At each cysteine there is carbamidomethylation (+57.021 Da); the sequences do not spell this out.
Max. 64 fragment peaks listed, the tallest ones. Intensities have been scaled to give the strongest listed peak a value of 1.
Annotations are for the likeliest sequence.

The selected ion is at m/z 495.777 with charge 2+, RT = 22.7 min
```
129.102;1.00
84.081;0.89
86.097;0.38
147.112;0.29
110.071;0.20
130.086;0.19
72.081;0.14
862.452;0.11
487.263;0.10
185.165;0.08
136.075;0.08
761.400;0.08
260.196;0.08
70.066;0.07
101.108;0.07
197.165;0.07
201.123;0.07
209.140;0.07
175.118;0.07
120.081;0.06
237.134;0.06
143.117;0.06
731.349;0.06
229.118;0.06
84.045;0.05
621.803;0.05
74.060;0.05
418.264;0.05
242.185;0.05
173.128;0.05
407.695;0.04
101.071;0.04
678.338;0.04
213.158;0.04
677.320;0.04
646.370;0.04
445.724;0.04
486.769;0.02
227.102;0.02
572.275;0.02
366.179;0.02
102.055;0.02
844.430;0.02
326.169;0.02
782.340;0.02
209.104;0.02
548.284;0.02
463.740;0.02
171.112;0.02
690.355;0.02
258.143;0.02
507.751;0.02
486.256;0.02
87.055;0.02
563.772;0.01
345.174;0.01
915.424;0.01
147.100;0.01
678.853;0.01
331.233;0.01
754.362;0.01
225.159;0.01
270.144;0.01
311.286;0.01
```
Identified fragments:
- 74.060: immonium T
- 84.081: immonium K-NH3
- 86.097: immonium L/I
- 101.108: a(1)+
- 129.102: y(1)-H2O+
- 130.086: y(1)-NH3+
- 147.112: y(1)+
- 201.123: y(4)-NH3++
- 242.185: y(2)-H2O+
- 258.143: y(5)-H2O++
- 260.196: y(2)+
- 331.233: y(3)+
- 345.174: b(3)+
- 366.179: b(7)++
- 418.264: y(4)+
- 486.769: precursor-H2O++
- 487.263: precursor-NH3++
- 646.370: y(6)+
- 731.349: b(7)+
- 761.400: y(7)+
- 844.430: b(8)+
- 862.452: y(8)+
Possible identities:
- KTDLDSALK (confident, 99%)
Modifications: none; Molecular formula: C42H75N11O16; Calculated monoisotopic mass: 989.5393 Da; Explained intensity: 67%; Backbone bonds with an ion: 7 of 8; Species: Nasonia vitripennis

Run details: Sample origin: Nasonia vitripennis. The digesting enzyme was trypsin. The peptides were measured on Q Exactive HF.